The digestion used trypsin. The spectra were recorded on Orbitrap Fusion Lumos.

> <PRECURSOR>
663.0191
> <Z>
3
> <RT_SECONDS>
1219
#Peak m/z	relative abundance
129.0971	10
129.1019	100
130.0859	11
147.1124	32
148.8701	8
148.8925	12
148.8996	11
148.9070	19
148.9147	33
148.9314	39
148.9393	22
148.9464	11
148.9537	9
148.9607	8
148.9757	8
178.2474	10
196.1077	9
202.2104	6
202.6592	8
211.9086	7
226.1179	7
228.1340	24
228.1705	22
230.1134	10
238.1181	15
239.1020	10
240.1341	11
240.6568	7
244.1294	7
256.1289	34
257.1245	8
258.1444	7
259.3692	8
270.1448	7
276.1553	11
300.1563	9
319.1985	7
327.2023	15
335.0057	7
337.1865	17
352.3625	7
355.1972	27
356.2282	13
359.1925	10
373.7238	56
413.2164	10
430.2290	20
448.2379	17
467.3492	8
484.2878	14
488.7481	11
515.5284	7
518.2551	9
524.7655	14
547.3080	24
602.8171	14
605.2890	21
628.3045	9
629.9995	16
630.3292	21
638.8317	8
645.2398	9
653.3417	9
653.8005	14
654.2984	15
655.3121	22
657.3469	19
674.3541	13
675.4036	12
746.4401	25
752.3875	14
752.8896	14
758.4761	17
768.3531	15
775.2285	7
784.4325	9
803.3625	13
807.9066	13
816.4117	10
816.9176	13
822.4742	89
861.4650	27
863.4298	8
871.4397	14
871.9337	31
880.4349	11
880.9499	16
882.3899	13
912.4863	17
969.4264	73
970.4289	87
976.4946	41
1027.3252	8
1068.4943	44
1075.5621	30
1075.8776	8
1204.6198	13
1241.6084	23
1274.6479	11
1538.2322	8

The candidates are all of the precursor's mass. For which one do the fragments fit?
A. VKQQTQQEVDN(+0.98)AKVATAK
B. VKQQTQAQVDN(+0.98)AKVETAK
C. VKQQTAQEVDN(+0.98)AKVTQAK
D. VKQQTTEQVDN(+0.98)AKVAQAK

Answer: B, VKQQTQAQVDN(+0.98)AKVETAK.

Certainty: very high, 99%
Ions assigned: 129.1019 is y1-H2O | 373.7238 is y7(2+) | 976.4946 is y9 | 147.1124 is y1 | 871.9337 is y16-NH3(2+) | 1075.5621 is y10 | 861.4650 is y8 | 746.4401 is y7 | 547.3080 is y5 | 1241.6084 is b11 | 228.1705 is b2 | 630.3292 is y17(3+)+i | 430.2290 is y4-H2O | 657.3469 is precursor-NH3(3+) | 448.2379 is y4 | 912.4863 is b8 | 629.9995 is y17(3+) | 484.2878 is b4 | 752.8896 is y14(2+)+i | 871.4397 is y16-H2O(2+) | 752.3875 is y14(2+) | 356.2282 is b3 | 807.9066 is y15-NH3(2+) | 816.9176 is y15(2+)+i | 675.4036 is y6 | 130.0859 is y1-NH3 | 1274.6479 is y12 | 880.4349 is y16(2+) | 488.7481 is y9(2+) | 816.4117 is y15(2+) | 784.4325 is b7 | 319.1985 is y3